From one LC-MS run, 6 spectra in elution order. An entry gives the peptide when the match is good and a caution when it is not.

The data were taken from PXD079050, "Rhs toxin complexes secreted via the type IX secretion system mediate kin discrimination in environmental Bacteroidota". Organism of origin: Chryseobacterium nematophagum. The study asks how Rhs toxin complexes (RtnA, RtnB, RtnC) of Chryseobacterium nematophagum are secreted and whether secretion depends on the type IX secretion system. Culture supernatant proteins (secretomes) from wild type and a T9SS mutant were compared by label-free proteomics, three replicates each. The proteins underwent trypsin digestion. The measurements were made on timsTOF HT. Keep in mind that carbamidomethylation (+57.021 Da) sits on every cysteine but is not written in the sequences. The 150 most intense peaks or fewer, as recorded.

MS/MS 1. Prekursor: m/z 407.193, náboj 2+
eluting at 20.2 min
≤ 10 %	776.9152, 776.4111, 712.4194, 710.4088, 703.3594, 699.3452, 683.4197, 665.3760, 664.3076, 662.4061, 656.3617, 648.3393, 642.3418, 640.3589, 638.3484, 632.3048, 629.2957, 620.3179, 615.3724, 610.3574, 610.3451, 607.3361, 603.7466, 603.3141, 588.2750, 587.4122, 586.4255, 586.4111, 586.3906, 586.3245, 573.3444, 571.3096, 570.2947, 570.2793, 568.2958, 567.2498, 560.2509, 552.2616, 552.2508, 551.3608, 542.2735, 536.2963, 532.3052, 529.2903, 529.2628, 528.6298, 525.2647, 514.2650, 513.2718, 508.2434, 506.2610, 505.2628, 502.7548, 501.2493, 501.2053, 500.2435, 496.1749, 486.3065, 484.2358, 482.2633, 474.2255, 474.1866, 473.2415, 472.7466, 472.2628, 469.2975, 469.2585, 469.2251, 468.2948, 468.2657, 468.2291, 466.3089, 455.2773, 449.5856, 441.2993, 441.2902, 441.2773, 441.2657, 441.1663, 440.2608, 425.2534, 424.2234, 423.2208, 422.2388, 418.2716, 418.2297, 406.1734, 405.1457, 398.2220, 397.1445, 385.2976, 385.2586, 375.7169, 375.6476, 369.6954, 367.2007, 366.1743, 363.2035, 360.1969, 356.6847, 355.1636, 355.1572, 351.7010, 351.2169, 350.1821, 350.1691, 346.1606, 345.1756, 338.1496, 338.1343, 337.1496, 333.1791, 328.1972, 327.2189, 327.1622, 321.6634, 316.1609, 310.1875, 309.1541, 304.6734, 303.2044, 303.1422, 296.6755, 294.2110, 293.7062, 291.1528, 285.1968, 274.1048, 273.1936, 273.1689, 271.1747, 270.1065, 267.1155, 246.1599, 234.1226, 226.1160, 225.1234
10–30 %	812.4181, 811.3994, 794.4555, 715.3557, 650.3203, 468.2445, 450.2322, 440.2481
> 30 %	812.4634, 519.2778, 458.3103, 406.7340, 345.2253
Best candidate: YMTDGVK
Match probability: 90%
Calculated monoisotopic mass: 812.3738 Da
Intensity explained: 9%
Backbone bonds with an ion: 4 of 6
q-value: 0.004
Residues whose order the peaks leave open: G5-K7
Ions assigned: a2 = 267.1155, y3 = 303.2044, y4 = 418.2297, y5 = 519.2778, y6-18 = 632.3048, y6 = 650.3203

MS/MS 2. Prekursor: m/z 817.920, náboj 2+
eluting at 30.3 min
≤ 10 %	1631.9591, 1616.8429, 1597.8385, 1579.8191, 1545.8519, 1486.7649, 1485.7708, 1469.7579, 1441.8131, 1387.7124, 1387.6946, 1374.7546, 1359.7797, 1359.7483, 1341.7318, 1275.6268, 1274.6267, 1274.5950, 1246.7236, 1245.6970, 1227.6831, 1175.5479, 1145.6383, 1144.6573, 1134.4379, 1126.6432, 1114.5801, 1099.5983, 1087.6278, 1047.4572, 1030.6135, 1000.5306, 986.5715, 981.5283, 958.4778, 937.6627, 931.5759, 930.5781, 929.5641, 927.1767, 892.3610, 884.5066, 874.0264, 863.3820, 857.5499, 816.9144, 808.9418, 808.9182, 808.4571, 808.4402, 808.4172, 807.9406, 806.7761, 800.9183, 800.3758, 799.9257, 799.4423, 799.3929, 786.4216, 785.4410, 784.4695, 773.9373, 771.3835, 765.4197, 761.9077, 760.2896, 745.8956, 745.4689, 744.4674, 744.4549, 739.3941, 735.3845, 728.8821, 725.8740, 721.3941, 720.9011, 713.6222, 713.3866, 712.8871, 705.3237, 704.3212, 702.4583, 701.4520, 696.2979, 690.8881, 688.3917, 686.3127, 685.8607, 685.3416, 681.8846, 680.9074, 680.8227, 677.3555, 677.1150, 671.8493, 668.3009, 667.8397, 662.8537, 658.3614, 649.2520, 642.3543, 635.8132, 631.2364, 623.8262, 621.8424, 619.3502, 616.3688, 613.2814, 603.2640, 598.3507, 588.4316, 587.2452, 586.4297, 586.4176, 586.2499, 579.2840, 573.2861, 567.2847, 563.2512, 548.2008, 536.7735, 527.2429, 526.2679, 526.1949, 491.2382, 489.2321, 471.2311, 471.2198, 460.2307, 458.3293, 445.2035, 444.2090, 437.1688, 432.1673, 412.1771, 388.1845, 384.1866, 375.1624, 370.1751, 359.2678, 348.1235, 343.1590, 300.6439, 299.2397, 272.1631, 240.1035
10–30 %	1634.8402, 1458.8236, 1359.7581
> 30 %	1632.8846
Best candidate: MESEATEIKEVQLK
Match probability: 90%
Calculated monoisotopic mass: 1633.8233 Da
Intensity explained: 13%
Backbone bonds with an ion: 7 of 13
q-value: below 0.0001
Residues whose order the peaks leave open: M1-E2, E4-A5, E10-K14
Ions assigned: b3 = 348.1235, b5 = 548.2008, y5-18 = 598.3507, y5 = 616.3688, b6-18 = 631.2364, b6 = 649.2520, y6 = 744.4674, y6 M+1 = 745.4689, b7-18 = 760.2896, p-18^2 = 808.9182, y7 = 857.5499, y8 = 986.5715, y9 = 1087.6278, y12 = 1374.7546, y13-18 = 1485.7708, p = 1634.8402
Probable second peptide in the scan: SSVNTNTLDDKVLVK (2+), giving y3 = 359.2678, b4 = 388.1845, b5 = 489.2321, y5 = 586.4297, y6 = 701.4520, b7 = 704.3212, y8 = 929.5641, y9 = 1030.6135, b10 = 1047.4572, y10 = 1144.6573, b11 = 1175.5479, y11 = 1245.6970, b12 = 1274.6267, y12 = 1359.7483, b13 = 1387.7124, y13 = 1458.8236, b14 = 1486.7649, y14 = 1545.8519

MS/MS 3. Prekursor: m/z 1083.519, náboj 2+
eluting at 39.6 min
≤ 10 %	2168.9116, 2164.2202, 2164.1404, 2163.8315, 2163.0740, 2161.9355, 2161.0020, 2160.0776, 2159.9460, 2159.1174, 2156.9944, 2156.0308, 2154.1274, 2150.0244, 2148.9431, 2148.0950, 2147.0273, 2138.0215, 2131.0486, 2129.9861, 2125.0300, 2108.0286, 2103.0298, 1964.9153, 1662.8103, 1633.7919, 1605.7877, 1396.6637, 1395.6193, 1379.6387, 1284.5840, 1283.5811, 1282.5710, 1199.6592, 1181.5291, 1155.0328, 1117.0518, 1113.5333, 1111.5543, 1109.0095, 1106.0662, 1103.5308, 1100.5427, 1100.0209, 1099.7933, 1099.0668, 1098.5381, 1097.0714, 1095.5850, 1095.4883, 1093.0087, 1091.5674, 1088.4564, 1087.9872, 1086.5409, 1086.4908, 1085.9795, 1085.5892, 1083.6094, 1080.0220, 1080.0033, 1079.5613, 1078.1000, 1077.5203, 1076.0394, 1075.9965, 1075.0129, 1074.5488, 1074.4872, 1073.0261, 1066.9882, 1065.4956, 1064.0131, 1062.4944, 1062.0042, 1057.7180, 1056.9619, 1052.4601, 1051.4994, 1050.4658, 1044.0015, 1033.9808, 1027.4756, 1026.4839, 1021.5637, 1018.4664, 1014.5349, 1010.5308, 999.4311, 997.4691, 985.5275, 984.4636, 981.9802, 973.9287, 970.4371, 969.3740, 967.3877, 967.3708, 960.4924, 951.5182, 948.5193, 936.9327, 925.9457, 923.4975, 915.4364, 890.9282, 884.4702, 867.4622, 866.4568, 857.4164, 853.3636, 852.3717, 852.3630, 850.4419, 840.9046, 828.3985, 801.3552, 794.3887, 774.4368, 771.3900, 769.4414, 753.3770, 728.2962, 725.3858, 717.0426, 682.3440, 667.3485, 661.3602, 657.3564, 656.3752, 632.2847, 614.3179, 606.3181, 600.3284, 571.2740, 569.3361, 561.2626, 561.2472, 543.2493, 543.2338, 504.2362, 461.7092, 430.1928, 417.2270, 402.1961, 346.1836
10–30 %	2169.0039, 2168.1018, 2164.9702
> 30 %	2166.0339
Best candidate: TVDTSGPIITTLDCSSTANGR
Match probability: 90%
Calculated monoisotopic mass: 2165.0270 Da
Intensity explained: 36%
Backbone bonds with an ion: 10 of 20
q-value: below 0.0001
Species: Chryseobacterium nematophagum
Residues whose order the peaks leave open: T1-D3, T4-S5, P7-I8, T11-L12, C14-T17, N19-R21
Ions assigned: y3 = 346.1836, y4 = 417.2270, b5 = 504.2362, b6-18 = 543.2338, b6 = 561.2472, b8-18 = 753.3770, b8 = 771.3900, y15-18^2 = 794.3887, y8 = 852.3717, b9-18 = 866.4568, b9 = 884.4702, y18^2 = 925.9457, y9 = 967.3877, b10 = 985.5275, p-17^2 = 1075.0129, y11 = 1181.5291, b12 = 1199.6592, y12 = 1282.5710, y12 M+1 = 1283.5811, y12 M+2 = 1284.5840, y15 = 1605.7877, y16 = 1662.8103, p = 2166.0339

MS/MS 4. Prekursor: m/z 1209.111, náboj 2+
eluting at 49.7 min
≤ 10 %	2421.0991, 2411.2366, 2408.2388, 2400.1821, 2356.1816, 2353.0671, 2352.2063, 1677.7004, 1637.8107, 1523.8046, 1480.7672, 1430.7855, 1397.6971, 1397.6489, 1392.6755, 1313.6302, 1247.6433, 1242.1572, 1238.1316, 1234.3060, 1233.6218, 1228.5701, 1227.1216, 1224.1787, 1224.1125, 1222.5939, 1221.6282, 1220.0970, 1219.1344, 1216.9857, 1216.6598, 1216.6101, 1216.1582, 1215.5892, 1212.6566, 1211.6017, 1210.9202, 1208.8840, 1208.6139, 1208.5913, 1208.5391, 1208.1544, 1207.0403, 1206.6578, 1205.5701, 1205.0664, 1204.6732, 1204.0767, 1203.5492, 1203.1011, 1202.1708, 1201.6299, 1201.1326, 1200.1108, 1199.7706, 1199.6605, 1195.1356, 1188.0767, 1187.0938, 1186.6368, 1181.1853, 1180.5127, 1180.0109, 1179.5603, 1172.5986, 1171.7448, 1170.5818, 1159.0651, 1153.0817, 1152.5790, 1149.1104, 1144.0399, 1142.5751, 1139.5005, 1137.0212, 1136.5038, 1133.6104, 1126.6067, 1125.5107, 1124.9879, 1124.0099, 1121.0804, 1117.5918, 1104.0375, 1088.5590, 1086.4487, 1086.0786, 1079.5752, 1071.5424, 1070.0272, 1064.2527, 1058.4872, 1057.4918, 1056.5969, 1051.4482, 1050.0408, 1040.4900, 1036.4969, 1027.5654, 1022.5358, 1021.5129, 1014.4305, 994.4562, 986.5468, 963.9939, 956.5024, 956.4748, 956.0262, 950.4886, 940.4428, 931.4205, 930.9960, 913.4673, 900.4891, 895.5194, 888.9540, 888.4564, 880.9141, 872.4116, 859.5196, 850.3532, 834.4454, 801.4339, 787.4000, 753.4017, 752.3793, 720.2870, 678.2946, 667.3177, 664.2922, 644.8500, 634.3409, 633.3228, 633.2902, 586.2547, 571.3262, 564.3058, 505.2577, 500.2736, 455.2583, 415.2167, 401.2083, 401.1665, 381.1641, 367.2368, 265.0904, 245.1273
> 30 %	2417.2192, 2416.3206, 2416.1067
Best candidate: IVTAEEHNYLGGLGESIAGM(ox)LAR
Match probability: 60%
Alternative assignments: none of these [40%]
Ions assigned: b4-18 = 367.2368, y6 = 634.3409, y15-18^2 = 753.4017, y8 = 834.4454, b19^2 = 956.4748, b9 = 1057.4918, b9 M+1 = 1058.4872, y11 = 1133.6104, y22-17^2 = 1144.0399, y22^2 = 1152.5790, y22^2 M+1 = 1153.0817, b10 = 1170.5818, y12-18 = 1172.5986, p-18^2 = 1200.1108, y13 = 1247.6433, b13 = 1397.6971, y15 = 1523.8046, y16 = 1637.8107, p = 2417.2192

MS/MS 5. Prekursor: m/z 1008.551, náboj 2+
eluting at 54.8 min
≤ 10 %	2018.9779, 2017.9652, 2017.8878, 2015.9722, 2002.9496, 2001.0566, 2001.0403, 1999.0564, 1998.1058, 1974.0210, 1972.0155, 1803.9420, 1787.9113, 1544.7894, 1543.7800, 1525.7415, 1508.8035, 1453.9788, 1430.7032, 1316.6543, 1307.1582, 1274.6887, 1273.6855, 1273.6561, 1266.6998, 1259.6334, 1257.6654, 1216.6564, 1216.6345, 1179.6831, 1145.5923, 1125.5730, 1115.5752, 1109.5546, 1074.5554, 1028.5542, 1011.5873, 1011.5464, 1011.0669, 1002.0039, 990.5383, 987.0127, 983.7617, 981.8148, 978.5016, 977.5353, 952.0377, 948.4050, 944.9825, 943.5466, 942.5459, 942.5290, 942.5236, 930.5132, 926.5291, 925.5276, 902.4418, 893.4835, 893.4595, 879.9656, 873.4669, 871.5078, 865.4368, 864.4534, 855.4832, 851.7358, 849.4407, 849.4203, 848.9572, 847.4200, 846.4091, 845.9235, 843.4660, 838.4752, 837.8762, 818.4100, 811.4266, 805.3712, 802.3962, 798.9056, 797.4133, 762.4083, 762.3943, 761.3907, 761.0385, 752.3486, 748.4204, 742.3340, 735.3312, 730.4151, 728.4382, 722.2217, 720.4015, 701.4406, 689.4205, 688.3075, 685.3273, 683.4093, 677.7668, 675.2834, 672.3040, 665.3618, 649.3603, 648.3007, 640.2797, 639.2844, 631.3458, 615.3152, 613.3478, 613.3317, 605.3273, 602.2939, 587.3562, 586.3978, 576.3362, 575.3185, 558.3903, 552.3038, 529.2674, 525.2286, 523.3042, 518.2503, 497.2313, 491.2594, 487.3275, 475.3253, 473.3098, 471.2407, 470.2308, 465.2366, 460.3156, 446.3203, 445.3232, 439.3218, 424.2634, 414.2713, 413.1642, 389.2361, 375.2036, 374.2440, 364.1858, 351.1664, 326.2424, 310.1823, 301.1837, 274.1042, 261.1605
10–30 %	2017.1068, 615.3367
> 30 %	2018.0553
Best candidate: VLLFINGNAPQSFPELEK
Match probability: 99%
Calculated monoisotopic mass: 2015.0728 Da
Intensity explained: 18%
Backbone bonds with an ion: 12 of 17
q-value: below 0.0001
Residues whose order the peaks leave open: V1-L2, P10-Q11, P14-E15, L16-K18
Ions assigned: b3 = 326.2424, y3 = 389.2361, a4 = 445.3232, b4 = 473.3098, y9-17^2 = 529.2674, b5 = 586.3978, y5 = 615.3367, b6-17 = 683.4093, y6 = 762.4083, y15^2 = 845.9235, y7 = 849.4407, b8 = 871.5078, y16-18^2 = 893.4595, b9-17 = 925.5276, b9-17 M+1 = 926.5291, b9 = 942.5459, b9 M+1 = 943.5466, y9 = 1074.5554, y10 = 1145.5923, y11 = 1259.6334, y12 = 1316.6543, y13 = 1430.7032, y14 = 1543.7800, y16 = 1803.9420
Probable second peptide in the scan: IFTGNDLGM(ox)LANIEVIPGK (2+), giving b2 = 261.1605, y4 = 414.2713, b6 = 648.3007, b7 = 761.3907, b8 = 818.4100

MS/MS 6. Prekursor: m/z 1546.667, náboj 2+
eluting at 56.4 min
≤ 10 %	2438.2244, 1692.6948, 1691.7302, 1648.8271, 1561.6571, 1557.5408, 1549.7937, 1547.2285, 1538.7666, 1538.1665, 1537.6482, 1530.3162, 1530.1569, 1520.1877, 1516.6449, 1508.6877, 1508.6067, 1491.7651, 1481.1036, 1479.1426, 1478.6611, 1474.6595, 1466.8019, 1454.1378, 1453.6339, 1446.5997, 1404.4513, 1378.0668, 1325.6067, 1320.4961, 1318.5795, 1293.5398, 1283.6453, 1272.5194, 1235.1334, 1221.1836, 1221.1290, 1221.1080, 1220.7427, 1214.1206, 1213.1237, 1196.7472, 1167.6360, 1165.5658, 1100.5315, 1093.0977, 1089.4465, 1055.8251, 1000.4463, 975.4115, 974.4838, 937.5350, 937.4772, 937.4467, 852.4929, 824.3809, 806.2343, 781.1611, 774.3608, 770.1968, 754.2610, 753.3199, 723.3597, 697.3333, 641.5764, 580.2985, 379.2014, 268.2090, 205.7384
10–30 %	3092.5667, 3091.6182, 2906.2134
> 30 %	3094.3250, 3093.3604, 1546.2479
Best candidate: SVPLEDMSDDGDGEIMSDVYIDEAFQSK
Match probability: 60%
Alternative assignments: none of these [40%]
Ions assigned: y5 = 580.2985, y7 = 824.3809, y8 = 937.4772, b10 = 1089.4465, y9 = 1100.5315, y26^2 = 1453.6339, y26^2 M+1 = 1454.1378, p-18^2 = 1537.6482, y26 = 2906.2134